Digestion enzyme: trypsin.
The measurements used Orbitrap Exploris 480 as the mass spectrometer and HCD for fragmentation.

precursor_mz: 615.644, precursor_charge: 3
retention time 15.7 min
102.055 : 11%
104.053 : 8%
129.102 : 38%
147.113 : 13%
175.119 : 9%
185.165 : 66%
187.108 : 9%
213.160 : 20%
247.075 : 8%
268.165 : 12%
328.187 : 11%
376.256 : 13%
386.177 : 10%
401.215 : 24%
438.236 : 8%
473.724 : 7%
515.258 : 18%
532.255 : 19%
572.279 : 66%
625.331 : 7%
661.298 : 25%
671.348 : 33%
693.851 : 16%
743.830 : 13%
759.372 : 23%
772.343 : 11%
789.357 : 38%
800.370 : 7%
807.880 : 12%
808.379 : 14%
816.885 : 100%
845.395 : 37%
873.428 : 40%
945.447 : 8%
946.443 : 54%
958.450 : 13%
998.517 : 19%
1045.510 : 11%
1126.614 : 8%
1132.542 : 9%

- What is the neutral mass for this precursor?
  Taking the proton mass 1.00728 off the m/z and then multiplying by 3 gives 1843.910 Da.

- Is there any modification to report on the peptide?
  No, none.

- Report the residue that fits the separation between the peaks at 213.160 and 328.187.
  The residue mass of aspartate (D) is 115.027, which matches the gap of 115.027.

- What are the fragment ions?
  147.113	y1 +K
376.256	y3 +TK
998.517	y8
1126.614	y9 +K
693.851	y11++ +ME
759.372	y12++ +M
816.885	y13++ +D
873.428	y14++ +L
213.160	b2 +VL
328.187	b3 +D
129.102	y1-H2O
807.880	y13-H2O++
808.379	y13-NH3++
185.165	a2
247.075	DM internal
102.055	immonium E
104.053	immonium M

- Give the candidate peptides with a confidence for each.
  * VLDMMEKSYKEDTKK (high)

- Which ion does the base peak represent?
  m/z 816.885 corresponds to y13++, i.e. the last 13 residues (DMMEKSYKEDTKK), charge 2+.

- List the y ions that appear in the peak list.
  y1, y3, y8, y9, y11, y12, y13 and y14.

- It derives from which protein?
  Uncharacterized protein (Amuc_0126, B2ULS6), residues 559 to 573.

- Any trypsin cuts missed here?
  Cleavage was missed after K7, K10 and K14, for a total of 3.